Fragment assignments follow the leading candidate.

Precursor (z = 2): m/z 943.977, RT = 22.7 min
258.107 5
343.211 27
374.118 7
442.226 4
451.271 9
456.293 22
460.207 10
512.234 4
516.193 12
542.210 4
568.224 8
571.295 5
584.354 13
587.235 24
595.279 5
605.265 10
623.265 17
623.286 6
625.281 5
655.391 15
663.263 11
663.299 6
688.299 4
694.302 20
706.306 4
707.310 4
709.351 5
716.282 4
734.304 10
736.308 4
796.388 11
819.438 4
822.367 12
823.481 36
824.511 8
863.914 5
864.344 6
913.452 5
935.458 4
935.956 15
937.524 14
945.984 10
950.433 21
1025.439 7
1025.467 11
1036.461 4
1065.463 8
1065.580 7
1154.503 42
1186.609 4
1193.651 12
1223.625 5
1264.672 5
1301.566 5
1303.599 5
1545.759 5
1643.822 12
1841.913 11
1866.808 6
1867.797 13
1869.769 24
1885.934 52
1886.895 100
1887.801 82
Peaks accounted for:
- 343.21: y3
- 456.29: y4
- 584.35: y5
- 655.39: y6
- 823.48: y8
- 937.52: y9
- 1065.58: y10
- 1193.65: y11
- 1264.67: y12
- 1643.82: y15
- 460.21: b4
- 623.27: b5
- 694.30: b6
- 822.37: b7
- 950.43: b8
- 1303.60: b12
- 605.27: b5-18
- 595.28: a5
- 935.46: parent-17^2
Proposed sequence: (+57.02)-SVTDYAQQNPAAQLPAR - 65%

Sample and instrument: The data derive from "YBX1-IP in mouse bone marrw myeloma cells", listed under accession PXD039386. Sample organism: Mus musculus. Recorded for this sample: material: bone marrow myeloma cells; treatment: immunoprecipitation with anti-YBX1 antibody; extract: YBX1 immunoprecipitate, in-gel trypsin digest. Proteins were proteolysed with trypsin. Acquired on Q Exactive HF with CID.